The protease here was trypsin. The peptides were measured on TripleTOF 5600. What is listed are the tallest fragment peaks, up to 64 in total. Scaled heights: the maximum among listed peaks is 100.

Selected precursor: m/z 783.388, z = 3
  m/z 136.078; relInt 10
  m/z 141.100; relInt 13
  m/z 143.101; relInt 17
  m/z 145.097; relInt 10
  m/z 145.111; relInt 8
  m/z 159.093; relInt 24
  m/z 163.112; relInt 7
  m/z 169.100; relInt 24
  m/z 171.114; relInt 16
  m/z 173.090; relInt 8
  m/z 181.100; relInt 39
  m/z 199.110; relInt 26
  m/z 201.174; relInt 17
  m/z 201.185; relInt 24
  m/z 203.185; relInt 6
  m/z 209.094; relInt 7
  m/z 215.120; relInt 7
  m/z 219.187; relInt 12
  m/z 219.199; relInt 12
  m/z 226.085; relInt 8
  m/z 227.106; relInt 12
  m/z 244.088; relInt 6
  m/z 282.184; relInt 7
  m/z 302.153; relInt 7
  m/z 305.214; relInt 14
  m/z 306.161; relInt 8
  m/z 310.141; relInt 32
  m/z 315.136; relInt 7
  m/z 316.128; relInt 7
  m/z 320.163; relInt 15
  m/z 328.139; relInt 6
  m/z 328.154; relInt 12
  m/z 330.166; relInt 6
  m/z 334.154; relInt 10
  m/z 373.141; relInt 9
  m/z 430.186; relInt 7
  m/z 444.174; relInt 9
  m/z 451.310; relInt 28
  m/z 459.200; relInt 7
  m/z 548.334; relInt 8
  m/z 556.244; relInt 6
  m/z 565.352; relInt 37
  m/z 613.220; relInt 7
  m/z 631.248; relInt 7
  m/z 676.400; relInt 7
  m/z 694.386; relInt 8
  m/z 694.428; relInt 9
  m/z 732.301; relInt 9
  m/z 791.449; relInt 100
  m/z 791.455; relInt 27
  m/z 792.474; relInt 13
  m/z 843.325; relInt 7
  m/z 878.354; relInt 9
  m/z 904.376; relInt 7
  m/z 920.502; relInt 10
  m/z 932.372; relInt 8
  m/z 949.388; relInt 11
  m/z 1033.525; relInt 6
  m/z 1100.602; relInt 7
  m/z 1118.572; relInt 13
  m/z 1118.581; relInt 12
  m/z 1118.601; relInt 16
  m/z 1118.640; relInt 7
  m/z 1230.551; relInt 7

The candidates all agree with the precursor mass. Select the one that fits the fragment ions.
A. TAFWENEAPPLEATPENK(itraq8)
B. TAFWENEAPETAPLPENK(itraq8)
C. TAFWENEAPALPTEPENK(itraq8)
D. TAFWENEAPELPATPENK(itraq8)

Answer: C
Compare the matched b and y ions: 7 for A, 7 for B, 9 for C and 7 for D.

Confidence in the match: 99%
Identified fragments: y1 451.31, y2 565.35, y3 694.39, y4 791.46, y5 920.50, y7 1118.60, b2 173.09, b3 320.16, b7 878.35, b8 949.39, b11 1230.55, y2-NH3 548.33, y3-H2O 676.40, y7-H2O 1100.60, b3-H2O 302.15, b6-NH3 732.30, b8-NH3 932.37, a2 145.10, imm. W 159.09